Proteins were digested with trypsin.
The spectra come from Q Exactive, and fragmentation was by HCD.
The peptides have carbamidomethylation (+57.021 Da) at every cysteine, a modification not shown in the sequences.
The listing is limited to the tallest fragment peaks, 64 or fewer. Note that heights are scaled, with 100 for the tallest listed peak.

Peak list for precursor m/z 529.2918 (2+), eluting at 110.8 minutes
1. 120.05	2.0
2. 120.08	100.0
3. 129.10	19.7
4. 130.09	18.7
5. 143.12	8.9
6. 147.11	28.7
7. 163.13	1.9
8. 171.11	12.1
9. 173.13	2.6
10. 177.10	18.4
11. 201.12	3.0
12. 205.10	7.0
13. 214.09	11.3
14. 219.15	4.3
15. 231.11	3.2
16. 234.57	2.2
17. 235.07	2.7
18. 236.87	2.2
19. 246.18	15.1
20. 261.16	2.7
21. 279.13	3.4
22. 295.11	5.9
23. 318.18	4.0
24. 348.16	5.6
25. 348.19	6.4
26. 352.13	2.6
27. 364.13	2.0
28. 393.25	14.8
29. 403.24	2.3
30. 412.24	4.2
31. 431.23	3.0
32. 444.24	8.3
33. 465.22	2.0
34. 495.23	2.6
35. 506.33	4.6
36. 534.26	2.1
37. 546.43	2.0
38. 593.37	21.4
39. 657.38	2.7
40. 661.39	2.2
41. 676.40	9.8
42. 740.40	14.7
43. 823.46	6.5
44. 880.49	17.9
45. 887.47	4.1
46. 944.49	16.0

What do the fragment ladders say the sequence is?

A precursor at m/z 529.2918 with charge 2+ means a neutral mass of 1056.569 Da.

Take water plus a proton (19.018) as the start and read the y series from the C-terminus:
y1 147.11: +128.09 = K
y2 246.18: +99.07 = V
y3 393.25: +147.07 = F
y4 506.33: +113.08 = L/I
y5 593.37: +87.04 = S
y6 740.40: +147.03 = M(+15.99)
y7 887.47: +147.07 = F
y8 944.49: +57.02 = G
Gap from the last y ion to MH+: 113.09 = L/I

b ladder, starting at 1.007 for a proton, read from the N-terminus:
b2 171.11: +170.10 = a gap consistent with A + V, or G + L/I
b3 318.18: +147.07 = F
b4 465.22: +147.04 = M(+15.99)

So the match is LGFM[Oxidation]SLFVK, and its mass works out to 1056.568 Da. Telling L from I takes more than these masses.

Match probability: 99%
Peak annotations:
- immonium F, 120.08
- y1, 147.11
- y5, 593.37
- y1-H2O, 129.10
- y1-NH3, 130.09
- internal-GF-CO, 177.10
- y8-CH4SO, 880.49
- y8, 944.49
- y2, 246.18
- y3, 393.25
- y6, 740.40
- b2, 171.11
- y6-CH4SO, 676.40
- a2, 143.12
- y7^2, 444.24
- internal-GF, 205.10
- internal-SLF, 348.19
- internal-FM[Oxidation], 295.11
- internal-M[Oxidation]SL, 348.16
- y4, 506.33
- y7-CH4SO^2, 412.24
- y7, 887.47
- b3, 318.18
- internal-SL, 201.12
- internal-LF, 261.16
- internal-M[Oxidation]S, 235.07
- internal-GFM[Oxidation], 352.13
- internal-SL-CO, 173.13
- b4, 465.22